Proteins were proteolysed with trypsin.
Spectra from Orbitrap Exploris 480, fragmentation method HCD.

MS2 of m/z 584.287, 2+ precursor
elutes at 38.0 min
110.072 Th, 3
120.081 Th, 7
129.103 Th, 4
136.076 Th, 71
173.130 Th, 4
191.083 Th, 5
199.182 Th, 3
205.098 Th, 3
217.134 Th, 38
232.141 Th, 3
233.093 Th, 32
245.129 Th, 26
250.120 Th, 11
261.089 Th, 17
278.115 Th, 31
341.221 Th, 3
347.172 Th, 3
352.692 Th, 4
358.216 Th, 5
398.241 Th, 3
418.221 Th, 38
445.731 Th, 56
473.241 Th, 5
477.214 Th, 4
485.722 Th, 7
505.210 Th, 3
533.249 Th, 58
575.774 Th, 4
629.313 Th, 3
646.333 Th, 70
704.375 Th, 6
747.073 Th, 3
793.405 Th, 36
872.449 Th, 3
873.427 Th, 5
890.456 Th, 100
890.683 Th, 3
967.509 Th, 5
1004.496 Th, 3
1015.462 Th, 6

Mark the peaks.
y7 (890.456), Y immonium (136.076), y5 (646.333), y4 (533.249), y7++ (445.731), y3 (418.221), internal PF-CO (217.134), y6 (793.405), b2 (278.115), internal PF (245.129), b2-NH3 (261.089), a2 (250.120), F immonium (120.081), internal PFLN(deam) (473.241), internal PFL (358.216), y7-NH3 (873.427), p-NH3++ (575.774), y8 (1004.496), a3 (347.172), y1 (205.098), b4-NH3 (505.210)

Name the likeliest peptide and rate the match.
YNPFLN(deam)GRW (99%)

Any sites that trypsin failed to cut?
Missed sites: 1, after R8.